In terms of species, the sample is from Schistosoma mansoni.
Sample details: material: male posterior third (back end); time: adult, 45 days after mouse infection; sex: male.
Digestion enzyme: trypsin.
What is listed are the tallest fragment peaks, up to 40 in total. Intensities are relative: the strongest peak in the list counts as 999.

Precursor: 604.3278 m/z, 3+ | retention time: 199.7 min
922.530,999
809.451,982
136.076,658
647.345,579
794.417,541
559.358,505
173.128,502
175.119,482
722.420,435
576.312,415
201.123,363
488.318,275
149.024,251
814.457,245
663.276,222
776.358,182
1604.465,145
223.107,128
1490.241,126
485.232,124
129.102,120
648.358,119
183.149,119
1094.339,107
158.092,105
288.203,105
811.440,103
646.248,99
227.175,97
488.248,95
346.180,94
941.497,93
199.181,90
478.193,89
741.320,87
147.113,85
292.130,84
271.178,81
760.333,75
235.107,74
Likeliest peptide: YQDAANIILSYASLLR [99%]
PTMs: none
Chemical formula: C82H131N21O25
Calculated mass: 1809.9625 Da
Bond coverage: 11 of 15
Protein match: Glycogen debranching enzyme (A0A3Q0KC14)
Residues: 1207-1222
Protein's organism: Schistosoma mansoni
Observed mass: 1809.962 Da
Order not fixed by the main ion series: Y1-Q2, D3-A4, A5-N6, S13-L14
Marked peaks: imm. Y (136.076), y1-NH3 (158.092), LS-CO internal (173.128), y1 (175.119), II-CO internal (199.181), LS internal (201.123), II internal (227.175), YA internal (235.107), y2-NH3 (271.178), y2 (288.203), b2 (292.130), b4 (478.193), y4 (488.318), y5 (559.358), b6-NH3 (646.248), b6 (663.276), y6 (722.420), b7 (776.358), y7 (809.451), y8 (922.530)